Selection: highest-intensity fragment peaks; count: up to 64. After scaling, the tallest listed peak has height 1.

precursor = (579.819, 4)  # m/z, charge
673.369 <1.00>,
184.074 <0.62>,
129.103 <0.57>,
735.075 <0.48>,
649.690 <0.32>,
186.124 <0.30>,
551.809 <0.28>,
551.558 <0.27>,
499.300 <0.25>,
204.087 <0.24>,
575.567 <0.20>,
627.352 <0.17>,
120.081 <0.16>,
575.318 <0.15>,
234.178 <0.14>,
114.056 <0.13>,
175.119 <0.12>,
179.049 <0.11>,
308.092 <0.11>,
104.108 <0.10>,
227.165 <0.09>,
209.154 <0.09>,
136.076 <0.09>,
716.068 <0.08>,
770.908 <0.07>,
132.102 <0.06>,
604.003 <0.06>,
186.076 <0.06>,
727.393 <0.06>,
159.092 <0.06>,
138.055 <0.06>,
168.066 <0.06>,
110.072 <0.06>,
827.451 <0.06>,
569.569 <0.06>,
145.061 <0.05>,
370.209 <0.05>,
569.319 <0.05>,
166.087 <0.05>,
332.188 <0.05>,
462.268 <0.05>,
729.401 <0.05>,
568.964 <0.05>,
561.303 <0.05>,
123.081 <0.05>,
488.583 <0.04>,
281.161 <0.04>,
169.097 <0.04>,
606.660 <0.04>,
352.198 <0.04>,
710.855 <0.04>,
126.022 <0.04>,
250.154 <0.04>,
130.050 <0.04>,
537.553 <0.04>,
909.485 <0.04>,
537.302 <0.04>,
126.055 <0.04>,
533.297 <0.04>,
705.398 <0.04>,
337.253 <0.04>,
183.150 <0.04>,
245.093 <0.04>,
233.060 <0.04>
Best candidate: [Acetyl]-AGKAHRLSAEERDQLLPNLR
Conf.: almost certain, 99%
Not ruled out: -
Mods: acetylation on the N-terminus
Calculated monoisotopic mass: 2315.2458 Da
Intensity explained: 57%
Bonds covered: 13 of 19
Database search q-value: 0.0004
From protein: Pterin-4-alpha-carbinolamine dehydratase (Pcbd1, P61458)
Location: 2-21
Measured neutral mass: 2315.247 Da
Identified fragments: H immonium = 110.072 | b1 = 114.056 | y1 = 175.119 | int. GK = 186.124 | y4++ = 250.154 | b3-H2O = 281.161 | b6++ = 332.188 | b4-H2O = 352.198 | b4 = 370.209 | b13+++ = 488.583 | y4 = 499.300 | y18++++ = 537.302 | y18++++ 13C = 537.553 | y19++++ = 551.558 | y19++++ 13C = 551.809 | b15+++ = 568.964 | parent-H2O++++ = 575.318 | parent-NH3++++ = 575.567 | y15+++ = 604.003 | b16+++ = 606.660 | y10++ = 627.352 | y16+++ = 649.690 | y17+++ = 673.369 | y18+++ = 716.068 | y12++ = 727.393 | y19+++ = 735.075 | y13++ = 770.908 | y14++ = 827.451 | b16++ = 909.485

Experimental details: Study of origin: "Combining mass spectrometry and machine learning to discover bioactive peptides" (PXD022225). The biological material was derived from Mus musculus. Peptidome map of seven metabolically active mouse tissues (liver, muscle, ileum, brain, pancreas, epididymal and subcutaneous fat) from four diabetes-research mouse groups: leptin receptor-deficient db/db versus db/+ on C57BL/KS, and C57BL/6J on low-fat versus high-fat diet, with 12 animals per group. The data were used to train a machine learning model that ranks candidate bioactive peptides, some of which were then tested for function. The experiment did not involve protease digestion of the sample. Ions fragmented via HCD.